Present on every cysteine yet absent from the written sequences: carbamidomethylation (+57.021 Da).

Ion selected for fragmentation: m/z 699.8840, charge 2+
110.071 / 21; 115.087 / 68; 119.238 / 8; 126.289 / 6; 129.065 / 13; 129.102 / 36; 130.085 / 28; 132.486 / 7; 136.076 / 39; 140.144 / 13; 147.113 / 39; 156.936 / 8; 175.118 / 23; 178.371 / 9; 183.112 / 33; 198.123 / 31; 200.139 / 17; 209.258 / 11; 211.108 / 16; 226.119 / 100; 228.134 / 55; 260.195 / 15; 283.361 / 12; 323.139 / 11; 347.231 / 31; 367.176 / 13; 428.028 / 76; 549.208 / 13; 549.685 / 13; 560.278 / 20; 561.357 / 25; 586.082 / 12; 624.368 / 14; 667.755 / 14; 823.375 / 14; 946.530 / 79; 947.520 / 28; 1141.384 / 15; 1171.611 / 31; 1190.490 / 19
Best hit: LNPQGDNVTLSLK
Probability: 0.99
Mods: none
Calculated mass: 1397.7514 Da
Error: +1.4 ppm
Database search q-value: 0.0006
Neutral mass: 1397.753 Da
Ions assigned: [(147.113, "y1"), (260.195, "y2"), (347.231, "y3"), (561.357, "y5"), (946.530, "y9"), (1171.611, "y11"), (228.134, "b2"), (129.102, "y1-H2O"), (130.085, "y1-NH3"), (211.108, "b2-NH3"), (200.139, "a2")]

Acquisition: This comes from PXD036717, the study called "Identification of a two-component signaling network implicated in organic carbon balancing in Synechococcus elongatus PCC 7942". Sample: Synechococcus elongatus PCC 7942 = FACHB-805. Experimental condition: strain: PCC 7942; material: cells; genotype: sucrose export strain (CscB-SPS); extract: streptavidin-enriched biotinylated proteins; comparison: NblS-APEX2 bait versus parent strain without fusion. The sample was digested using trypsin. The instrument was Q Exactive. Processing: isotope clusters collapsed and converted to charge 1; other peaks left as measured.